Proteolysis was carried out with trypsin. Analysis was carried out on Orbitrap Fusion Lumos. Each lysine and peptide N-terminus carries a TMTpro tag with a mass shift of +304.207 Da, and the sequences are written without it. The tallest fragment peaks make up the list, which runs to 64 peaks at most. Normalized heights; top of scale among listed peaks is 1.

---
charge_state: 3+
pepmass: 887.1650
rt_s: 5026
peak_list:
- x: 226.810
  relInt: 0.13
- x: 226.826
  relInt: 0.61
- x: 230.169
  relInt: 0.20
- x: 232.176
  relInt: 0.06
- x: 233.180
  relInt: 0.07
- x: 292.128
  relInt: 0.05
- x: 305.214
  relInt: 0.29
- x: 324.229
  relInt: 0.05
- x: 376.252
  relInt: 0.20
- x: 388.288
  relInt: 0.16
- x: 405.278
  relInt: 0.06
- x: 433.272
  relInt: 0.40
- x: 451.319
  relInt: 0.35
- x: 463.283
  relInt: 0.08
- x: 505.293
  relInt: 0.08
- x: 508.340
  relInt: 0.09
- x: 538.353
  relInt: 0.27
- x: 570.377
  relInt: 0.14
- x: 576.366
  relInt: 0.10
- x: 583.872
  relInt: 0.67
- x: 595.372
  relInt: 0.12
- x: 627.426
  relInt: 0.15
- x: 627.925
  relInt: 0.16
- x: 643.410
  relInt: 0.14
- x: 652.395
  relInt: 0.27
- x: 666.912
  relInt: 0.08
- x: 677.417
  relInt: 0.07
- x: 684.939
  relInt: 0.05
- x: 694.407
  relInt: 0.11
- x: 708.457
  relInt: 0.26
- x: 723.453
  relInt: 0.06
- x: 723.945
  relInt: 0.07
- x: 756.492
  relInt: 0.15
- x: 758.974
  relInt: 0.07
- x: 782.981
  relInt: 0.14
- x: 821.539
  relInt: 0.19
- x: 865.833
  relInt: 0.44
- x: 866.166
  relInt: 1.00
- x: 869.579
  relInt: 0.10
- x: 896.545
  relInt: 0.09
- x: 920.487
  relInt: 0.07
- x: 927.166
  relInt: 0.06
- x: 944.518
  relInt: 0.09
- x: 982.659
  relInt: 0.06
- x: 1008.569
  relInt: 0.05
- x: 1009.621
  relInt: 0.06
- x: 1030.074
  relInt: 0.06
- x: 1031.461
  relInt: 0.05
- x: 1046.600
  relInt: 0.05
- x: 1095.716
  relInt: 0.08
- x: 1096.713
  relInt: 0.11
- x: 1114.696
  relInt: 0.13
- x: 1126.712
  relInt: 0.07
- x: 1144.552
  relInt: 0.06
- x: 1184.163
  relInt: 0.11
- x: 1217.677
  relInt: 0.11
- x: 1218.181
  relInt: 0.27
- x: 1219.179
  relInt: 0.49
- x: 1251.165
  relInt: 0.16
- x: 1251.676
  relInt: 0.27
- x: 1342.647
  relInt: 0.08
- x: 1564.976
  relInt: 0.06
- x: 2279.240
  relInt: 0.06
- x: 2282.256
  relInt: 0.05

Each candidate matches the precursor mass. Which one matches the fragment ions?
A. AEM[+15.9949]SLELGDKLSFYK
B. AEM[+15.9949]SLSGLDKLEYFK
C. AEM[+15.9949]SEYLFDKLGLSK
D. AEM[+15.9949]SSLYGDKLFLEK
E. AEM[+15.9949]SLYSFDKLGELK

C
Matched b and y ions by option: 3 for A, 3 for B, 11 for C, 3 for D and 3 for E.

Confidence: 99%
Ion assignments: precursor-CH4SO 3+ isotope (866.17) | precursor-CH4SO 3+ (865.83) | y1 (451.32) | tag ion (305.21) | y2 (538.35) | y4 (708.46) | b1 (376.25) | y5 (821.54) | y6 2+ isotope (627.93) | y6 2+ (627.43) | y10 2+ (896.55) | b2 (505.29) | b9-CH4SO (1342.65) | b7 (1144.55) | y7 2+ (684.94) | b6 (1031.46)
Probable co-eluting peptide: QPLILINPEIVKGEGK, charge 3, m/z 887.55; its peaks: y2 (508.34) | b3 (643.41) | y4 (694.41) | b4 (756.49) | b5 (869.58) | b6 (982.66) | y5 (1126.71)